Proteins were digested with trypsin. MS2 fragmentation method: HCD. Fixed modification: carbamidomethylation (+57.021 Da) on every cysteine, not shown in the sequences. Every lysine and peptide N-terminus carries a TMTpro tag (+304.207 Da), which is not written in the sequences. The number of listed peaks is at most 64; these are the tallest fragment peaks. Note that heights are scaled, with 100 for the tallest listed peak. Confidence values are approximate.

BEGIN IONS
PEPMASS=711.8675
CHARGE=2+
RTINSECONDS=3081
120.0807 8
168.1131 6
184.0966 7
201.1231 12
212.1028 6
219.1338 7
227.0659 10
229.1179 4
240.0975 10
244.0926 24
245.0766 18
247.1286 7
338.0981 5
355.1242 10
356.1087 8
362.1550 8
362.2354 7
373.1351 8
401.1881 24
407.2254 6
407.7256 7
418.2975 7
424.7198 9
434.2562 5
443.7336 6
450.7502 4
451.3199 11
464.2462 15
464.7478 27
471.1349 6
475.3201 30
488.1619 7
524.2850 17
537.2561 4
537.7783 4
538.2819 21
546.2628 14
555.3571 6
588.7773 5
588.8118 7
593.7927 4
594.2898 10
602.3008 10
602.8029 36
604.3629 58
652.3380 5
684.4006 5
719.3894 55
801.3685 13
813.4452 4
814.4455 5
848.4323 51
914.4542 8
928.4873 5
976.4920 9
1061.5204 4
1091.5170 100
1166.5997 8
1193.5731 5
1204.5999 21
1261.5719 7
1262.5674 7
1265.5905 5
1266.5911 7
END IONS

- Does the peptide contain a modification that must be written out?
  No, none.

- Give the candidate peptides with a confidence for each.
  GIEDEQDLVT
Conf.: firm

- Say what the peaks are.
  201.1231  y2-H2O
219.1338  y2
227.0659  internal-ED-H2O
229.1179  internal-DL
244.0926  internal-QD
245.0766  internal-ED
355.1242  internal-DEQ-H2O
362.2354  b1
373.1351  internal-DEQ
475.3201  b2
488.1619  internal-DEQD
604.3629  b3
719.3894  b4
801.3685  y7-H2O
848.4323  b5
976.4920  b6
1091.5170  b7
1204.5999  b8

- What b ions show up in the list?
  b1, b2, b3, b4, b5, b6, b7 and b8.

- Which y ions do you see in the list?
  y2.

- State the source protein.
  Neurocan core protein (Ncan, P55066), residues 144 to 153.

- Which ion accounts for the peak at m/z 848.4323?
  m/z 848.4323, ion b5, the first 5 residues (GIEDE), charge 1+.